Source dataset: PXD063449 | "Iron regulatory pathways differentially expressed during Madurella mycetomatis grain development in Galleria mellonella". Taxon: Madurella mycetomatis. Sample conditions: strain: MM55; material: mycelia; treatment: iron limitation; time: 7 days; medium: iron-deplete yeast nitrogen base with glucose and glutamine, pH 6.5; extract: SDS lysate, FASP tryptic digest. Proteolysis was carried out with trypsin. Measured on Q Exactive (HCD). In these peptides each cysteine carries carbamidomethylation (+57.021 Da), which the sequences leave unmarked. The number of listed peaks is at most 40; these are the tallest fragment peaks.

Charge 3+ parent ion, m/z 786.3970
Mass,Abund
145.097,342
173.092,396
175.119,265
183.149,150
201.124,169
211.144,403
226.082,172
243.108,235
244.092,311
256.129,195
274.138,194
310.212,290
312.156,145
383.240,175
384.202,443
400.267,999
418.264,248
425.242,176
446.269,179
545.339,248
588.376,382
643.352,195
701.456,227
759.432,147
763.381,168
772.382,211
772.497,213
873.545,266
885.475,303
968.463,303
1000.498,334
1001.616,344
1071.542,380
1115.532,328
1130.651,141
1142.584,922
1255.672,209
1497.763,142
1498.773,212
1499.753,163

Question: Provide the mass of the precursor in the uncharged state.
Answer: 2356.169 Da, from (m/z − 1.00728) × 3.

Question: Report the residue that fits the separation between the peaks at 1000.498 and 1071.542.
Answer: The peaks are 71.044 apart, matching alanine (A) with residue mass 71.037.

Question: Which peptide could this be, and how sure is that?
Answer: TATMQDLVNQIAADIEQDPKR
Reliability: 99%

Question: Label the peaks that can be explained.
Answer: {"145.097": "a2", "173.092": "b2", "175.119": "y1", "243.108": "NQ internal", "244.092": "QD internal", "256.129": "b3-H2O", "274.138": "b3", "383.240": "y3-NH3", "400.267": "y3", "643.352": "y5", "885.475": "y7", "1000.498": "y8", "1071.542": "y9", "1142.584": "y10", "1255.672": "y11", "1497.763": "y13", "1498.773": "y13 isotope"}
Apparently also in the isolation window: IKGGDPAEEAFLEGATALGLTGLK, charge 3, m/z 786.76; its peaks: y4 418.264, y7 701.456, y8 772.497, y9 873.545, b10 968.463, b11 1115.532